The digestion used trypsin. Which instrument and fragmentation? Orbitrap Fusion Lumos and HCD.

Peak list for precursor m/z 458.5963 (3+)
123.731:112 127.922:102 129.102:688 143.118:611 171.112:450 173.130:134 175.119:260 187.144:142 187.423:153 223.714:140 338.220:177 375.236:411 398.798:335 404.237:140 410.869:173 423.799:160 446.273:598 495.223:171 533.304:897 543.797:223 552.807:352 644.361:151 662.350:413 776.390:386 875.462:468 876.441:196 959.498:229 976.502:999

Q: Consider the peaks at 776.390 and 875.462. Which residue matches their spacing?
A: A residue mass of 99.068, that of valine (V), matches the observed gap of 99.072.

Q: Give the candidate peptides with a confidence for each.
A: {"VAVKTVNESASLR": 0.99}

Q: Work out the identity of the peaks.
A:
143.12 a2
171.11 b2
175.12 y1
375.24 y3
446.27 y4
533.30 y5
543.80 b11²⁺
552.81 y10²⁺
662.35 y6
776.39 y7
875.46 y8
976.50 y9

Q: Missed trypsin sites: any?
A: 1, located after K4.

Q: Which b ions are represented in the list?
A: b2 and b11.

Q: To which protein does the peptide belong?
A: Insulin receptor (INSR, P06213), residues 1054 to 1066.